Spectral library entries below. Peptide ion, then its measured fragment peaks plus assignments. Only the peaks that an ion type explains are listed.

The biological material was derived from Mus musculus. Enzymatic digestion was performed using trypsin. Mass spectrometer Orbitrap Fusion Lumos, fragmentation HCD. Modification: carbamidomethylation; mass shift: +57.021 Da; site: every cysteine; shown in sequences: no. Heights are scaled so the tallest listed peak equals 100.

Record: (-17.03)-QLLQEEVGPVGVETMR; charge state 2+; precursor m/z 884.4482
175.119 5 y1
242.150 19 int. LQ
258.108 17 int. QE
338.208 13 b3
355.235 9 int. LLQ
369.141 5 int. QEE-H2O
387.152 15 int. QEE
407.203 8 y3
466.268 19 b4
500.238 5 int. LQEE
536.254 8 y4
578.276 5 b5-NH3
595.309 29 b5
692.341 20 y6
724.355 11 b6
888.461 29 y8
945.483 100 y9
1044.547 29 y10
1173.607 15 y11
1302.639 12 y12
Reliability: confident

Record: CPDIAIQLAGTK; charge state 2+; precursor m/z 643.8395
129.102 66 y1-H2O
133.043 14 a1
147.113 32 y1
305.182 22 y3
373.117 64 b3
376.221 17 y4
458.208 27 a4
486.203 20 b4
489.308 15 y5
557.233 14 b5
617.364 23 y6
634.838 57 precursor-H2O^2
730.449 44 y7
801.485 100 y8
914.573 28 y9
1029.588 37 y10
1126.632 17 y11
Reliability: confident

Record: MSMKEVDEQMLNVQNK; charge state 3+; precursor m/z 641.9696
129.102 66 y1-H2O
130.086 11 y1-NH3
147.113 21 y1
191.086 15 a2
219.080 24 b2
228.135 21 int. LN
261.155 51 y2
372.188 34 y3-NH3
373.138 11 int. DEQ
389.213 30 y3
475.700 18 b8^2
488.288 36 y4
539.735 12 b9^2
585.298 16 y5-NH3
602.326 97 y5
607.258 12 b5
706.328 23 b6
715.408 100 y6
821.358 35 b7
832.377 18 b14^2
846.458 65 y7
853.428 11 y14^2
950.406 33 b8
957.473 13 y8-NH3
1078.454 49 b9
1209.499 20 b10
Reliability: confident

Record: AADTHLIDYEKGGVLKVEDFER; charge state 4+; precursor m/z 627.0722
120.081 76 Imm-F
136.075 36 Imm-Y
143.081 24 b2
175.118 39 y1
258.108 24 b3
451.230 42 y3
556.959 35 y14^3
557.291 45 y14^3+i
566.254 48 y4
609.301 34 b6
622.564 22 precursor-H2O^4
624.832 57 y11^2
688.878 37 y12^2
695.300 100 y5
716.374 25 y18^3
716.709 60 y18^3+i
722.372 37 b7
794.365 81 y6
837.405 45 b8
856.461 55 b16^2
948.986 22 y16^2
1035.544 26 y8
1129.525 22 b10
Reliability: confident